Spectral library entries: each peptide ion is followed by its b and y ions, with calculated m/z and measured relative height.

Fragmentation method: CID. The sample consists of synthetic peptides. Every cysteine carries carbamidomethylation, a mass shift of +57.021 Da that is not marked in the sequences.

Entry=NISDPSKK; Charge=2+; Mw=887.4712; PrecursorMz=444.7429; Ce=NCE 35
"Product m/z","INTENSITY","annotation"
"147.113","20","y1"
"228.134","220","b2"
"315.166","20","b3"
"387.721","60","y7++"
"430.193","110","b4"
"459.293","270","y4"
"574.320","60","y5"
"661.352","999","y6"
"742.373","30","b7"

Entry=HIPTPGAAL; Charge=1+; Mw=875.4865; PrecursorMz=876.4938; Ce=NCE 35
"Product m/z","INTENSITY","annotation"
"428.250","619","y5"
"449.251","70","b4"
"529.298","20","y6"
"626.351","999","y7"
"674.362","80","b7"
"739.435","80","y8"
"745.399","100","b8"

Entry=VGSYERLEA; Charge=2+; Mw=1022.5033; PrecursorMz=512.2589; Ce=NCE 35
"Product m/z","INTENSITY","annotation"
"157.097","50","b2"
"219.098","30","y2"
"244.129","50","b3"
"332.182","30","y3"
"390.698","30","y6++"
"403.214","30","b7++"
"407.193","50","b4"
"434.214","180","y7++"
"462.725","100","y8++"
"467.735","999","b8++"
"488.283","130","y4"
"536.235","30","b5"
"617.325","250","y5"
"692.336","80","b6"
"780.389","180","y6"
"805.420","190","b7"
"867.421","280","y7"
"924.442","210","y8"
"934.463","30","b8"

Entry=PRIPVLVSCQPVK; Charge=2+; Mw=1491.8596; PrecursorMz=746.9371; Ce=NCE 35
"Product m/z","INTENSITY","annotation"
"246.181","30","y2"
"254.161","160","b2"
"338.729","20","b6++"
"343.234","390","y3"
"359.681","10","y6++"
"367.245","90","b3"
"388.263","30","b7++"
"409.215","20","y7++"
"431.779","30","b8++"
"464.298","30","b4"
"465.758","20","y8++"
"471.293","40","y4"
"511.794","30","b9++"
"515.292","20","y9++"
"563.366","210","b5"
"575.824","200","b10++"
"620.360","30","y11++"
"624.350","170","b11++"
"631.323","120","y5"
"673.884","240","b12++"
"676.450","390","b6"
"698.411","40","y12++"
"718.355","629","y6"
"775.519","709","b7"
"817.424","170","y7"
"862.551","120","b8"
"930.508","170","y8"
"1022.582","60","b9"
"1029.576","30","y9"
"1126.629","340","y10"
"1150.640","999","b10"
"1239.713","180","y11"
"1247.693","30","b11"
"1346.761","200","b12"

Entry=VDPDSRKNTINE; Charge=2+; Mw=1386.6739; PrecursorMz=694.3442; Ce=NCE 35
"Product m/z","INTENSITY","annotation"
"262.103","20","y2"
"456.730","50","b8++"
"481.257","140","y8++"
"514.214","60","b5"
"563.796","20","b10++"
"587.297","999","y10++"
"620.818","50","b11++"
"644.810","30","y11++"
"798.410","10","b7"
"912.453","30","b8"
"961.506","20","y8"
"1126.585","10","b10"

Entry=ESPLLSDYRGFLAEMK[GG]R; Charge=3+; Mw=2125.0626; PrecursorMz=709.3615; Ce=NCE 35
"Product m/z","INTENSITY","annotation"
"374.692","70","y5++"
"417.257","70","y2"
"427.219","23","b4"
"431.234","70","y6++"
"531.267","23","b9++"
"540.303","70","b5"
"548.297","163","y3"
"559.777","23","b10++"
"611.330","93","y9++"
"627.335","46","b6"
"633.312","511","b11++"
"677.340","325","y4"
"689.854","116","b12++"
"692.861","232","y10++"
"725.372","23","b13++"
"742.362","23","b7"
"748.377","302","y5"
"750.375","441","y11++"
"789.894","23","b14++"
"793.891","999","y12++"
"850.433","604","y13++"
"855.414","93","b15++"
"861.461","163","y6"
"905.425","46","b8"
"906.975","93","y14++"
"955.501","186","y15++"
"976.483","70","b16++"
"999.017","23","y16++"
"1118.548","23","b10"

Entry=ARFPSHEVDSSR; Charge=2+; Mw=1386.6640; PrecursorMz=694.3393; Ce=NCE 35
"Product m/z","INTENSITY","annotation"
"228.146","60","b2"
"262.151","20","y2"
"348.682","20","b6++"
"349.183","749","y3"
"375.214","60","b3"
"413.204","60","b7++"
"415.194","40","y7++"
"458.710","30","y8++"
"462.738","50","b8++"
"464.210","60","y4"
"507.236","50","y9++"
"520.251","50","b9++"
"559.299","50","b5"
"563.278","250","y5"
"580.770","150","y10++"
"607.283","50","b11++"
"658.821","30","y11++"
"825.400","230","b7"
"829.380","80","y7"
"916.412","40","y8"
"924.469","60","b8"
"1013.465","260","y9"
"1039.496","999","b9"
"1126.528","20","b10"
"1160.533","180","y10"
"1213.560","50","b11"

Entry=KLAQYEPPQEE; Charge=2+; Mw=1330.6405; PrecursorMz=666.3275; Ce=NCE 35
"Product m/z","INTENSITY","annotation"
"277.103","30","y2"
"313.223","20","b3"
"441.282","20","b4"
"502.214","40","y4"
"528.280","20","b9++"
"592.801","370","b10++"
"599.267","959","y5"
"604.345","150","b5"
"728.310","90","y6"
"733.388","999","b6"
"830.441","30","b7"
"891.373","40","y7"
"1019.432","40","y8"
"1055.552","180","b9"
"1090.469","20","y9"
"1184.595","20","b10"

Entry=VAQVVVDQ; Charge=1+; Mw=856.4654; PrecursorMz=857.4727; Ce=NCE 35
"Product m/z","INTENSITY","annotation"
"299.171","70","b3"
"398.240","130","b4"
"460.240","80","y4"
"497.308","659","b5"
"559.309","60","y5"
"596.377","999","b6"
"687.367","90","y6"
"711.404","709","b7"
"758.404","20","y7"

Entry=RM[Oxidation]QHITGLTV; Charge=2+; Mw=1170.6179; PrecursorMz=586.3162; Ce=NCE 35
"Product m/z","INTENSITY","annotation"
"219.134","140","y2"
"341.676","94","b5++"
"370.719","109","y7++"
"389.239","125","y4"
"392.200","172","b6++"
"420.711","999","b7++"
"432.202","62","b3"
"477.253","999","b8++"
"490.287","140","y5"
"527.777","968","b9++"
"569.261","250","b4"
"603.371","31","y6"
"682.345","562","b5"
"740.430","47","y7"
"783.393","187","b6"
"840.414","78","b7"
"953.499","187","b8"

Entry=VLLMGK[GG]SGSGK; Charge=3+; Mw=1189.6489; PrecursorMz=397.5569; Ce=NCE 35
"Product m/z","INTENSITY","annotation"
"213.160","180","b2"
"326.244","40","b3"
"339.182","10","y6++"
"348.188","30","y4"
"367.693","110","y7++"
"378.725","90","b6++"
"433.213","150","y8++"
"435.220","70","y5"
"457.284","20","b4"
"489.755","999","y9++"
"546.297","100","y10++"
"734.379","30","y7"